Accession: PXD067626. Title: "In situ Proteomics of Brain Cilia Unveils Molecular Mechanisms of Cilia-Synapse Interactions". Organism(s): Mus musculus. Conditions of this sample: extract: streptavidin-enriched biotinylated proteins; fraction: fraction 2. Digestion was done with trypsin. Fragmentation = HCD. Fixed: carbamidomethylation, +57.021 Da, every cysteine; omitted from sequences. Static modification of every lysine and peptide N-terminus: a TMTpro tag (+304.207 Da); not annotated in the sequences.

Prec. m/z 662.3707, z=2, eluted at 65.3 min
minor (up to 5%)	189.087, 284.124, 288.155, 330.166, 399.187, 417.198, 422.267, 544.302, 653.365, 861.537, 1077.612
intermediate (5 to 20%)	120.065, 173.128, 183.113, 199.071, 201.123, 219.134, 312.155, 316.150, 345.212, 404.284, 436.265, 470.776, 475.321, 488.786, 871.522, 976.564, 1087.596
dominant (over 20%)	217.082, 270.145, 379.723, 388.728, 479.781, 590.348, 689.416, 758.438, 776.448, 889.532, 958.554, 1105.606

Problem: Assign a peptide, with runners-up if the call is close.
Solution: VADVSISEVT
Probability correct: 99%

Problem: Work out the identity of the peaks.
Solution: 120.065 y_1+; 189.087 internal SE-CO; 199.071 internal SE-H2O; 201.123 y_2-H2O+; 217.082 internal SE; 219.134 y_2+; 270.145 internal SIS-H2O; 288.155 internal SIS; 316.150 internal SEV; 330.166 y_3-H2O+; 404.284 b_1+; 417.198 y_4-H2O+; 475.321 b_2+; 590.348 b_3+; 653.365 p-H2O++; 689.416 b_4+; 758.438 b_5-H2O+; 776.448 b_5+; 861.537 a_6+; 871.522 b_6-H2O+; 889.532 b_6+; 958.554 b_7-H2O+; 976.564 b_7+; 1077.612 a_8+; 1087.596 b_8-H2O+; 1105.606 b_8+